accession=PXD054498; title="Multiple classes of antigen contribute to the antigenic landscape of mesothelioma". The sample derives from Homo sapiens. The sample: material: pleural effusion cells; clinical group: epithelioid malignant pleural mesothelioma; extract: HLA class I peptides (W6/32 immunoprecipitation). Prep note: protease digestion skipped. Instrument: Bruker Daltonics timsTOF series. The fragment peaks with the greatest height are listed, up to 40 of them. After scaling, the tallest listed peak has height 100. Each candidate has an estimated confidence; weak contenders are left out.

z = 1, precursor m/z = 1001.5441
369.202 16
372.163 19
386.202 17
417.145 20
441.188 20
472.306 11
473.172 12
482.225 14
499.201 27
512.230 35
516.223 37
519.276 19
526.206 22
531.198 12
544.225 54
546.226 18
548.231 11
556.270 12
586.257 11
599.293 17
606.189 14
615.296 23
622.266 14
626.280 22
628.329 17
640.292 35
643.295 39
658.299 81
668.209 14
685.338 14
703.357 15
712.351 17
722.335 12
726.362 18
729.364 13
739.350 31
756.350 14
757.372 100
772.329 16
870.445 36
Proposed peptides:
* EEISAQVLL (prob. 95%)
Chemical formula: C44H76N10O16; Monoisotopic mass: 1000.5441 Da; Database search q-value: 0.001; Species: Homo sapiens; Neutral mass: 1000.537 Da; Order taken from the database: E1-I3, S4-A5
Peak assignments: y4 at 472.306 | b3 at 372.163 | b6 at 658.299 | b7 at 757.372 | b8 at 870.445 | b4-H2O at 441.188 | b5-H2O at 512.230 | b6-H2O at 640.292 | b7-H2O at 739.350 | a7 at 729.364 | int. SAQV at 386.202